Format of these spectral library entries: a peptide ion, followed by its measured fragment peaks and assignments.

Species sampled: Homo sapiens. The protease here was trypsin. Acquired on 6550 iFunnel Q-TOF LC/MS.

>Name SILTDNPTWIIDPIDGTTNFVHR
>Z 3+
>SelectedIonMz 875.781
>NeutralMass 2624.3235
173.127;999 a2, 175.118;249 y1
201.122;745 b2, 212.101;177 NP internal
302.172;139, 314.206;398 b3
330.166;138 LTD internal, 415.252;211 b4
426.201;134, 443.247;155 ILTD internal
466.239;203 y8^2, 478.223;140
512.270;207 b5-H2O, 515.256;161
523.754;172 y9^2, 530.280;235 b5
542.248;233, 558.307;132 y4
599.291;154, 628.822;232 y11^2
639.185;212, 676.549;150
686.337;260 y12^2, 726.380;157 PTWIID internal
761.120;208, 784.712;228
793.727;206, 799.413;144 y14^2
809.077;332 y21^3, 827.207;140
870.438;279, 943.477;201
982.490;155 y17-H2O^2, 991.504;324 y17^2
1048.521;216 y18^2, 1106.050;231 y19^2
1106.533;270, 1156.564;269 y20^2
1213.111;397 y21^2, 1256.639;244 y11
Conf.: very strong, 99%